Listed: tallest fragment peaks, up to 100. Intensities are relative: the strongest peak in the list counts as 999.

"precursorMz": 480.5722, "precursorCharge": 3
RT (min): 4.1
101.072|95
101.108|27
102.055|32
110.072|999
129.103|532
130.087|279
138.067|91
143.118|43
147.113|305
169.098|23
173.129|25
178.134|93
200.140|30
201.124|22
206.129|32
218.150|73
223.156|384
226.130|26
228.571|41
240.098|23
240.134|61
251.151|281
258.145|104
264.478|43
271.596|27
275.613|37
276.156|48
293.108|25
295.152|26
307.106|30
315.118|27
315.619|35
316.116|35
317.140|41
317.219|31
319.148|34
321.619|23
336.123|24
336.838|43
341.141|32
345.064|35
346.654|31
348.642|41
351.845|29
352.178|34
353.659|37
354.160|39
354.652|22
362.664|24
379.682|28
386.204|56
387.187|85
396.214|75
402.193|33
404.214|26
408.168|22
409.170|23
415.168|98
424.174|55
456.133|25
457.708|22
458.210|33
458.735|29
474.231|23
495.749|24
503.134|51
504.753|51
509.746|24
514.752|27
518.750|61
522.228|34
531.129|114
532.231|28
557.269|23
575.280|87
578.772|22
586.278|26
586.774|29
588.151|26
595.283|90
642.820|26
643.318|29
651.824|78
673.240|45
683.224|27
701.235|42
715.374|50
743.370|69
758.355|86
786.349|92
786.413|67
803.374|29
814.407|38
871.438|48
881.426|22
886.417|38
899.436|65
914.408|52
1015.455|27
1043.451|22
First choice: HLSSSSRGSHQEK (prob. 99%)
Molecular formula: C57H94N22O22 | Share of listed intensity explained: 56% | Precursor neutral mass: 1438.695 Da | Order taken from the database: S3-S9
Interpreted peaks:
- Q immonium, 101.072
- K immonium, 101.108
- E immonium, 102.055
- H immonium, 110.072
- y1-H2O, 129.103
- y1-NH3, 130.087
- y1, 147.113
- LS-CO internal, 173.129
- LS internal, 201.124
- a2, 223.156
- b2, 251.151
- y2-H2O, 258.145
- y2, 276.156
- y3-H2O, 386.204
- y3-NH3, 387.187
- y3, 404.214
- b10-H2O 2+, 509.746
- b10 2+, 518.750
- y11-H2O 2+, 586.278
- y11-NH3 2+, 586.774
- y11 2+, 595.283
- y12-H2O 2+, 642.820
- y12-H2O 2+ isotope, 643.318
- y12 2+, 651.824
- a9, 871.438
- b9-H2O, 881.426
- b9, 899.436

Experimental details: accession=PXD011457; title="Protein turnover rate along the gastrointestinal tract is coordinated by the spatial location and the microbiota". In terms of species, the sample is from Mus musculus. The sample was digested using trypsin. Fragmentation = HCD.